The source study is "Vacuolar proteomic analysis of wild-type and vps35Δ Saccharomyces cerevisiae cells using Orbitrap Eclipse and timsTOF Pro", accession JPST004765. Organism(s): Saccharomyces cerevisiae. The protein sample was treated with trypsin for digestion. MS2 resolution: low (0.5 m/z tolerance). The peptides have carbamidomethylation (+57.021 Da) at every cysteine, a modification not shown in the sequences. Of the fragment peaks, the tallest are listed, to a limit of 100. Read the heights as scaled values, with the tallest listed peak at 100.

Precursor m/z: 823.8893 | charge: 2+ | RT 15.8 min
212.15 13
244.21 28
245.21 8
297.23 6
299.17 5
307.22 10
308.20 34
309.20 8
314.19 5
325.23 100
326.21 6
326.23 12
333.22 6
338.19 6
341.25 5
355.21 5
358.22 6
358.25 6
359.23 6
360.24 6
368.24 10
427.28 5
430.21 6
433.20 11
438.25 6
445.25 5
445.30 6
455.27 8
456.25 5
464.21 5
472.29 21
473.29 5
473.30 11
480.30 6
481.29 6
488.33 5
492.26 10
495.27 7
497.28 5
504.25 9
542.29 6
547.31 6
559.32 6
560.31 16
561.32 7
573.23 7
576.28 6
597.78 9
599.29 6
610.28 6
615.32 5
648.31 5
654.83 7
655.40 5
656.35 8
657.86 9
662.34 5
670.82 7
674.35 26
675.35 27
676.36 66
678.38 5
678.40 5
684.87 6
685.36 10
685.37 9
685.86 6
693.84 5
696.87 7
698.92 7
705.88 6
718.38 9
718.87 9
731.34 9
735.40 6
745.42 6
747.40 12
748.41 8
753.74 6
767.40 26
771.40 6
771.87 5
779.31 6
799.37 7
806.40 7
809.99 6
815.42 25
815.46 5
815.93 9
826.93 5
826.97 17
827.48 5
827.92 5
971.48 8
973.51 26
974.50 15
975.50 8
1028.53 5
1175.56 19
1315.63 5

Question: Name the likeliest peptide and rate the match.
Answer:
1. NPIFSDPEAPGYDPK (99%)

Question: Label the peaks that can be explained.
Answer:
m/z 325.23: b(3)
m/z 676.36: y(6)
m/z 308.20: b(3)-NH3
m/z 244.21: y(2)
m/z 674.35: b(6)
m/z 973.51: y(9)
m/z 472.29: b(4)
m/z 1175.56: y(11)
m/z 974.50: y(9) isotope
m/z 212.15: b(2)
m/z 747.40: y(7)
m/z 307.22: b(3)-H2O
m/z 504.25: y(4)-H2O
m/z 718.38: y(13)++
m/z 656.35: b(6)-H2O
m/z 971.48: b(9)
m/z 455.27: b(4)-NH3
m/z 559.32: b(5)
m/z 542.29: b(5)-NH3
m/z 297.23: a(3)
m/z 771.40: b(7)
m/z 359.23: y(3)
m/z 341.25: y(3)-H2O
m/z 473.29: b(4) isotope

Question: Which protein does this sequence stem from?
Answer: Pleiotropic ABC efflux transporter of multiple drugs (PDR5, P33302), residues 80 to 94.

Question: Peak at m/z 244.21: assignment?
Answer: The ion y(2) gives the peak at m/z 244.21; it corresponds to the last 2 residues (PK), charge 1+.

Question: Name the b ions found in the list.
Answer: b2, b3, b4, b5, b6, b7 and b9.